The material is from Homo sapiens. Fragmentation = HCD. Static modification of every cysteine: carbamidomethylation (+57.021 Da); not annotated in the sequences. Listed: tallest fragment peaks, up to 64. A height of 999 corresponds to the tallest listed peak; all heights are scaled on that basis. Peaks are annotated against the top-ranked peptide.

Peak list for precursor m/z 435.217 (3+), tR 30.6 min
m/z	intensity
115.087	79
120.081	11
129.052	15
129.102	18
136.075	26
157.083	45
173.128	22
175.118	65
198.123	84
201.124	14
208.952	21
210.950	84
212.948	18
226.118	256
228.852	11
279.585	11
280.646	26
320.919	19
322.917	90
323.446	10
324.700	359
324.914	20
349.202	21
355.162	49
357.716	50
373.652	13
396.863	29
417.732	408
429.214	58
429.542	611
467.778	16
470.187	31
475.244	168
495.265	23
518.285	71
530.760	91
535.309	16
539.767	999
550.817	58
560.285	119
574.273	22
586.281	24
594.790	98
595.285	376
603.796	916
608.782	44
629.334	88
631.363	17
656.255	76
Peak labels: y1 +R at 175.118, y4 +GFR at 535.309, y5^2+ +L at 324.700, y7^2+ +GE at 417.732, y8^2+ +D at 475.244, y9^2+ +E at 539.767, y10^2+ +Q at 603.796, b2 +PQ at 226.118, b3 +E at 355.162, b4 +D at 470.187, b6 +GE at 656.255, y4-NH3 at 518.285, y5-NH3 at 631.363, y9-H2O^2+ at 530.760, y10-H2O^2+ at 594.790, y10-NH3^2+ at 595.285, a2 at 198.123, parent-H2O^3+ at 429.214, parent-NH3^3+ at 429.542, immonium F at 120.081
Peptide: PQEDGELGFRR (99%)
Elemental formula: C55H86N18O19
Calculated mass: 1302.6317 Da
Intensity explained: 82%
Cleavages seen: 7 of 10
Protein match: Growth factor receptor-bound protein 2 (GRB2, P62993)
Location: 169-179
Precursor neutral mass: 1302.629 Da
Order not shown by the fragments: G5-E6, G8-R10